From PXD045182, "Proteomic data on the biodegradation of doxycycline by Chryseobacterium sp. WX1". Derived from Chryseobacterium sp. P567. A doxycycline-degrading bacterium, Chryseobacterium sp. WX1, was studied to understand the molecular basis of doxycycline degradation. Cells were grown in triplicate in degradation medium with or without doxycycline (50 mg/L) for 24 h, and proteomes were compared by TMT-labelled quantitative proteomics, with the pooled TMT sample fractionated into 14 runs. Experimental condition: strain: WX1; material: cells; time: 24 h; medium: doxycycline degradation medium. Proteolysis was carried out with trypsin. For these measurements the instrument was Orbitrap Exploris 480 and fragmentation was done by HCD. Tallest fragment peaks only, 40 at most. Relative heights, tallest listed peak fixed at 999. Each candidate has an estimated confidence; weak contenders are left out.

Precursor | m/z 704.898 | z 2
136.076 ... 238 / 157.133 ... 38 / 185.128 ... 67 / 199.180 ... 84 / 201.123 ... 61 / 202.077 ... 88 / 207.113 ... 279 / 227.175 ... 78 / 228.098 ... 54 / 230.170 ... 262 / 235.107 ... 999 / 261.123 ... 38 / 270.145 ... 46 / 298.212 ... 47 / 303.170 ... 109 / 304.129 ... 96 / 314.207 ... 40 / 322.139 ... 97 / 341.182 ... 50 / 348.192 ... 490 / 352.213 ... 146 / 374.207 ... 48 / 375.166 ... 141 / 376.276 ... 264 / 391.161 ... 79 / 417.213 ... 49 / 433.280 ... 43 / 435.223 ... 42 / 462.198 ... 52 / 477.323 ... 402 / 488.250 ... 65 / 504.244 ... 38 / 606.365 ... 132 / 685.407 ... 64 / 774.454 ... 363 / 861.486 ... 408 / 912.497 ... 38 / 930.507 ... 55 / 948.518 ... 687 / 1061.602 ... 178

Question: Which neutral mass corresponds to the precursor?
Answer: It comes to 1407.781 Da, via (m/z − 1.00728) × 2.

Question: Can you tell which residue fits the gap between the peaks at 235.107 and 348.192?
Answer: Spacing 113.085 -> leucine or isoleucine (L/I), residue mass 113.084.

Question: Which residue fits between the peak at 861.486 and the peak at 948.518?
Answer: It works out to 87.032, which fits serine (S) (residue mass 87.032).

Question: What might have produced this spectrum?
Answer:
* YALLSSAPETK(tmt)	very high, 99%

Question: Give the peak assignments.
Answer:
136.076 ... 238 immonium Y / 157.133 ... 38 internal-AL-CO / 185.128 ... 67 internal-AL / 199.180 ... 84 internal-LL-CO / 201.123 ... 61 internal-LS / 202.077 ... 88 unknown / 207.113 ... 279 a2 / 227.175 ... 78 internal-LL / 228.098 ... 54 unknown / 230.170 ... 262 tag ion / 235.107 ... 999 b2 / 261.123 ... 38 unknown / 270.145 ... 46 unknown / 298.212 ... 47 internal-ALL / 303.170 ... 109 unknown / 304.129 ... 96 unknown / 314.207 ... 40 internal-LLS / 322.139 ... 97 unknown / 341.182 ... 50 unknown / 348.192 ... 490 b3 / 352.213 ... 146 unknown / 374.207 ... 48 unknown / 375.166 ... 141 unknown / 376.276 ... 264 y1 / 391.161 ... 79 unknown / 417.213 ... 49 unknown / 433.280 ... 43 unknown / 435.223 ... 42 unknown / 462.198 ... 52 unknown / 477.323 ... 402 y2 / 488.250 ... 65 unknown / 504.244 ... 38 unknown / 606.365 ... 132 y3 / 685.407 ... 64 y4-H2O / 774.454 ... 363 y5 / 861.486 ... 408 y6 / 912.497 ... 38 unknown / 930.507 ... 55 y7-H2O / 948.518 ... 687 y7 / 1061.602 ... 178 y8

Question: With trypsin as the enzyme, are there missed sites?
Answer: Zero.

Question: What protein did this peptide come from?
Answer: Methionine--tRNA ligase (metG, A0AAD0YSA4, Chryseobacterium indologenes), residues 360 to 370 (shared; other genes: 1).